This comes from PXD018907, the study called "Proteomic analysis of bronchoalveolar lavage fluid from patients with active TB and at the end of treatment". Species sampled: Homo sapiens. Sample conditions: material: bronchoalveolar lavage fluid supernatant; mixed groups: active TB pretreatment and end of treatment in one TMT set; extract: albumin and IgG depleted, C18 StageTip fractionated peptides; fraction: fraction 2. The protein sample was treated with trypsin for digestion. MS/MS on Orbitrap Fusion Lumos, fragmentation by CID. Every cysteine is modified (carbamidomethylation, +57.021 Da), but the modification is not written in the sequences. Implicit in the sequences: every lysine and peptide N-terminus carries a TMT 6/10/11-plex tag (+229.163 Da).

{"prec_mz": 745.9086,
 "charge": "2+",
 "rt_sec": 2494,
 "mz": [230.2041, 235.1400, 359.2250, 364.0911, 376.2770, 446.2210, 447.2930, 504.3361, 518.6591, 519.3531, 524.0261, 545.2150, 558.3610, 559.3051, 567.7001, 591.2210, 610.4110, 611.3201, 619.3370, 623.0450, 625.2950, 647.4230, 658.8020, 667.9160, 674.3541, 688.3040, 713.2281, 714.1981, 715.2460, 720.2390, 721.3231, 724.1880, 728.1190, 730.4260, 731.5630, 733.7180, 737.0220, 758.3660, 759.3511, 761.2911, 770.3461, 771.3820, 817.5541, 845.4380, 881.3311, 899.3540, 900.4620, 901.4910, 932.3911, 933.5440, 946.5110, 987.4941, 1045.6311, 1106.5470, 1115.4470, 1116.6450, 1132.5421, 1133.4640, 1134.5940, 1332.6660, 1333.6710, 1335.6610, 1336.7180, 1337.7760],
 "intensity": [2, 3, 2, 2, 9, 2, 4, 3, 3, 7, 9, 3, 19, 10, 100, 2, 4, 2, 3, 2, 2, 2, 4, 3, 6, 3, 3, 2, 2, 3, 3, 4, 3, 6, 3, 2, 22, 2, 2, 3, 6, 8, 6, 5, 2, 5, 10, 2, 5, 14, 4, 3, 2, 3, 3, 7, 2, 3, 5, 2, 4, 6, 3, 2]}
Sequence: ESVESPEQK
Match probability: 90%
Mods: only the fixed ones; Calculated monoisotopic mass: 1489.8030 Da; Precursor error: -0.2 ppm; Stretches of unproven order: S2-V3, P6-E7
Peak identities: 359.2250 (b1) | 376.2770 (y1) | 504.3361 (y2) | 674.3541 (b4) | 730.4260 (y4) | 946.5110 (y6) | 987.4941 (b7)